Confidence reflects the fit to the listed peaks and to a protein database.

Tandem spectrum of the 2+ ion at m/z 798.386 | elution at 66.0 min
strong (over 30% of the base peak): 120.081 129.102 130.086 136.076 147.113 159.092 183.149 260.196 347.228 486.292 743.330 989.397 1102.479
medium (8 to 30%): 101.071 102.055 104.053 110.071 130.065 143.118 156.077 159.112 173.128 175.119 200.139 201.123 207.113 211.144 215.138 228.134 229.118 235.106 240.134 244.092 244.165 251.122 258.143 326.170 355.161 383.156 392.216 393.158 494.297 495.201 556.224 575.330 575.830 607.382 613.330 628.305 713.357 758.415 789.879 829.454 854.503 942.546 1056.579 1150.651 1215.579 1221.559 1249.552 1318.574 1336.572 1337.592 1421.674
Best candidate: RENLDDMDLFSLK, very likely
Elemental formula: C68H110N18O24S
Bond coverage: 7 of 12
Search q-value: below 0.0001
Protein: Protein panoramix (Panx, Q9W2H9)
Location: 144-156
Ions assigned: 102.055 [imm(E)]; 104.053 [imm(M)]; 120.081 [imm(F)]; 129.102 [y1-H2O]; 130.086 [y1-NH3]; 147.113 [y1]; 173.128 [internal-SL-CO]; 200.139 [internal-NL-CO]; 201.123 [internal-SL]; 207.113 [internal-FS-CO]; 228.134 [internal-NL]; 229.118 [internal-LD]; 235.106 [internal-FS]; 244.092 [internal-EN]; 260.196 [y2]; 347.228 [y3]; 494.297 [y4]; 495.201 [b8^2]; 607.382 [y5]; 628.305 [b5]; 743.330 [b6]; 789.879 [p-NH3^2]; 989.397 [b8]; 1102.479 [b9]; 1221.559 [a10]; 1249.552 [b10]; 1318.574 [b11-H2O]; 1336.572 [b11]; 1421.674 [y12-H2O]

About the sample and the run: Organism(s): Drosophila melanogaster. The digestion used trypsin. The measurements used Q Exactive as the mass spectrometer and HCD for fragmentation.